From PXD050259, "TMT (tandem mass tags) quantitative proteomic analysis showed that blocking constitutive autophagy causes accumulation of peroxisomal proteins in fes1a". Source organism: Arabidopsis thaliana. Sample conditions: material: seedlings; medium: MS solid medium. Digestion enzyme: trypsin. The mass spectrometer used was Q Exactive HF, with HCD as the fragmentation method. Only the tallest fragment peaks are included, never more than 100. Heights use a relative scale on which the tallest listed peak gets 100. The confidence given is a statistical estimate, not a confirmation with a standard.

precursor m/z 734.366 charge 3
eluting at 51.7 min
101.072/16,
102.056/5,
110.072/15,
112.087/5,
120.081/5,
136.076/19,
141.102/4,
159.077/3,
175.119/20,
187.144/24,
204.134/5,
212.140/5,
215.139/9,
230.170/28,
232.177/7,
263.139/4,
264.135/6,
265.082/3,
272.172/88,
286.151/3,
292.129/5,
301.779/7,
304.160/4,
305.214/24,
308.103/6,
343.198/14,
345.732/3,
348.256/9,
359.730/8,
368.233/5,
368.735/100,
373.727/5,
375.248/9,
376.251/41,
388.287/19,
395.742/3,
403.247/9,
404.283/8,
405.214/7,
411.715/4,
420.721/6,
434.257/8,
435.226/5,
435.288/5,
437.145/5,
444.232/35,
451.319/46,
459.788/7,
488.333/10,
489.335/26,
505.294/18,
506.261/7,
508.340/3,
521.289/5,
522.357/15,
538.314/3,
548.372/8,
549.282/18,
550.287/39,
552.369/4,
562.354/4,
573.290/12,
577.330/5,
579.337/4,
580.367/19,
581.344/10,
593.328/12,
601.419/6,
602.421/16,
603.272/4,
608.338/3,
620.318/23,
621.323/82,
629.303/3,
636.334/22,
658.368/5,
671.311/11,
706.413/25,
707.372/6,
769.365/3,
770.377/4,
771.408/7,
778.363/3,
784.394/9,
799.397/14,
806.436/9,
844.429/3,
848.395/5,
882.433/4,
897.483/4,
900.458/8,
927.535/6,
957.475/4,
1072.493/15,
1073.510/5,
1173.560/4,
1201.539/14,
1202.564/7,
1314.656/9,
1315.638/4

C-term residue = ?
Lysine, written K.

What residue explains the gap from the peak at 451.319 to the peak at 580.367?
The peaks are 129.048 apart, matching glutamate (E) with residue mass 129.043.

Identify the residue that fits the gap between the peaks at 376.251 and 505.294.
Gap 129.043: glutamate (E), residue mass 129.043.

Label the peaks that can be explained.
451.319 is y1, 580.367 is y2, 368.735 is y3 2+, 444.232 is y4 2+, 376.251 is b1, 505.294 is b2, 636.334 is b3, 799.397 is b4, 957.475 is b6, 1072.493 is b7, 1201.539 is b8, 562.354 is y2-H2O, 359.730 is y3-H2O 2+, 435.226 is y4-H2O 2+, 882.433 is b5-H2O, 348.256 is a1, 608.338 is a3, 771.408 is a4, 437.145 is C[Trioxidation]RE internal, 102.056 is E immonium, 112.087 is R-NH3 immonium, 136.076 is Y immonium, 305.214 is intact tag

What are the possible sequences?
[TMTpro]-AEMYTGDEIC[Trioxidation]REK[TMTpro], 0.85